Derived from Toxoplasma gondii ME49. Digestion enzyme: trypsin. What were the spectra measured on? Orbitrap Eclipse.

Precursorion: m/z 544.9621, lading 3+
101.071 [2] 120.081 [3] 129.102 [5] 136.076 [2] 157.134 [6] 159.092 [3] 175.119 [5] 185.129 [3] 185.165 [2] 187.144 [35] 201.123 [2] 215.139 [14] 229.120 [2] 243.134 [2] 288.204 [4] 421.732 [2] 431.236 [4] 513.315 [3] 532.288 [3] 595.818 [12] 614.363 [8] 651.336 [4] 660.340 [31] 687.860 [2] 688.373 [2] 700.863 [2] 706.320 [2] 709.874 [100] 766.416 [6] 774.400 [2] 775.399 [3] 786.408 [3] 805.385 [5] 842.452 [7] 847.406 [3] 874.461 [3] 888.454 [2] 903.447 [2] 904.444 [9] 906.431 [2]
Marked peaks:
Imm-Q 101.071
Imm-F 120.081
y1 175.119
a2 187.144
internal-VE-CO 201.123
b2 215.139
internal-VE 229.120
y4 513.315
y10(2+) 595.818
y5 614.363
y11-H2O(2+) 651.336
y11(2+) 660.340
y12-H2O(2+) 700.863
y12(2+) 709.874
y13(2+) 766.416
y7 786.408
First choice: TLVETFRGDTPLQR
Confidence: high, 99%
Molecular formula: C71H117N21O23
Share of listed intensity explained: 74%
Protein: Uncharacterized protein (TGME49_297460, S8GJX1)
Species: Toxoplasma gondii
Precursor neutral mass: 1631.864 Da
Stretches of unproven order: T5-R7, G8-D9, P11-Q13